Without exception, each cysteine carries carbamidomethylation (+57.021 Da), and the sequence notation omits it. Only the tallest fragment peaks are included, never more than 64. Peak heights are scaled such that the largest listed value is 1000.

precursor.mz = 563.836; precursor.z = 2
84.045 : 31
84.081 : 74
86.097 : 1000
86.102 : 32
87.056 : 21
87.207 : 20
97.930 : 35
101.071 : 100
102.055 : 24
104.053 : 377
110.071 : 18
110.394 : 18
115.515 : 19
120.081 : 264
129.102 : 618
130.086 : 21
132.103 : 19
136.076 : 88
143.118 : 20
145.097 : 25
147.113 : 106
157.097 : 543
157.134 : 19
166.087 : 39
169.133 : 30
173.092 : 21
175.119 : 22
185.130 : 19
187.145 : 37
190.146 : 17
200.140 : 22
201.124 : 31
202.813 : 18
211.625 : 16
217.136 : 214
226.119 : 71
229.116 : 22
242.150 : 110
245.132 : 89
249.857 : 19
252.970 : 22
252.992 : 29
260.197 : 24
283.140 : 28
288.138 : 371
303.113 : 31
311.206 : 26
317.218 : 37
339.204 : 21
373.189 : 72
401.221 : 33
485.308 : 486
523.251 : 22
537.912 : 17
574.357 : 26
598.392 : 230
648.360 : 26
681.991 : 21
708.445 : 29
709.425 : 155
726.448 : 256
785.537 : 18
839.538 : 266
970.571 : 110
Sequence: [+43.0058]-IMLQLPAGLK
Match confidence: 0.90
Mods: carbamylation on the N-terminus; Theoretical neutral mass: 1125.6580 Da; Matched intensity: 82%; Bond coverage: 8 of 9; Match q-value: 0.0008; Order taken from the database: P6-A7
Fragment ions:
84.05	Q-NH3 immonium
84.08	K-NH3 immonium
86.10	L/I immonium
101.07	Q immonium
104.05	M immonium
129.10	a1
130.09	y1-NH3
147.11	y1
157.10	b1
217.14	internal ML-CO
226.12	internal PAG
242.15	internal LQ
245.13	internal ML
260.20	y2
288.14	b2
317.22	y3
339.20	internal QLP
373.19	internal MLQ
401.22	b3
485.31	y5
598.39	y6
709.43	y7-NH3
726.45	y7
839.54	y8
970.57	y9

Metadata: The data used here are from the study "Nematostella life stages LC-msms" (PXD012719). Sample species: Nematostella vectensis. enzyme=trypsin. Instrument for these spectra: Q Exactive. Processing: isotope clusters collapsed and converted to charge 1; other peaks left as measured.